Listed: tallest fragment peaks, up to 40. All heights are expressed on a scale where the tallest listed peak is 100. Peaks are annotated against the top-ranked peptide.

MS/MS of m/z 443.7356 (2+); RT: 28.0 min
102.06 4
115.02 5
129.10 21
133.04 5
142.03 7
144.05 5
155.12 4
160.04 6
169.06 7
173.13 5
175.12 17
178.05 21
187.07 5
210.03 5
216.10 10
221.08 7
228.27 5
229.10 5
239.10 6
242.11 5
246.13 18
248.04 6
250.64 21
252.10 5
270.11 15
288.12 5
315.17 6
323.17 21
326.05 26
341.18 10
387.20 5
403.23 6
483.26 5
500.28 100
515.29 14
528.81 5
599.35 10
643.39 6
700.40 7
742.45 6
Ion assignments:
y1 +R: 175.12
y3 +VE: 403.23
y4 +P: 500.28
y4++: 250.64
y5 +V: 599.35
y6 +T: 700.40
b2 +EG: 187.07
b3 +T: 288.12
y4-NH3: 483.26
b2-H2O: 169.06
b3-H2O: 270.11
a1: 102.06
Best hit: EGTVPVER (99%)
Modifications: none | Monoisotopic mass: 885.4556 Da | Explained intensity: 45% | Neutral mass: 885.457 Da

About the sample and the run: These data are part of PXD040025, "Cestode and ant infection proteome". Biological source: Temnothorax nylanderi. Digest: trypsin. Recorded with HCD fragmentation (instrument: Q Exactive HF).